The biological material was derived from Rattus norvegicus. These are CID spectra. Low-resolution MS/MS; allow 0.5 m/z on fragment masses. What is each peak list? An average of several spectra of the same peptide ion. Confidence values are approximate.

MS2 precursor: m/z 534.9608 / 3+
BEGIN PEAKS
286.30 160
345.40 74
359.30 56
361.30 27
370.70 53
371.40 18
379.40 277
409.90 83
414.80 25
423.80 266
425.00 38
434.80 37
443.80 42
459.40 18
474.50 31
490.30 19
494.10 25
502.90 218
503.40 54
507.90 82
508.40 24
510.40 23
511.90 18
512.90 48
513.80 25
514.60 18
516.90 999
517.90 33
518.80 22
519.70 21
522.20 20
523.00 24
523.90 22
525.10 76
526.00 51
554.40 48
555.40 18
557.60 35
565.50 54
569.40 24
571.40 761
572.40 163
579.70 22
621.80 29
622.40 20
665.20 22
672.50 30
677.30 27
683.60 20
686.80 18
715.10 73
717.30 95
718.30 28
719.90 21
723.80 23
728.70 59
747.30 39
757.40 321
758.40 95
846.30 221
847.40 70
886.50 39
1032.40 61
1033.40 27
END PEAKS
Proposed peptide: VHLGFYEWPLTLK 99%
Matched intensity: 70%; Bonds covered: 4 of 12; Order not shown by the fragments: V1-Y6, P9-L10, T11-K13
Peak annotations:
y5++ 286.30
b6++ 359.30
y3 361.30
y6++ 379.40
b7++ 423.80
y7++ 443.80
b8-H2O++ 507.90
b8++ 516.90
y5 571.40
y5 M+1 572.40
b10++ 621.80
b6 717.30
b6 M+1 718.30
y6 757.40
y6 M+1 758.40
b7 846.30
b7 M+1 847.40
y7 886.50
b8 1032.40
b8 M+1 1033.40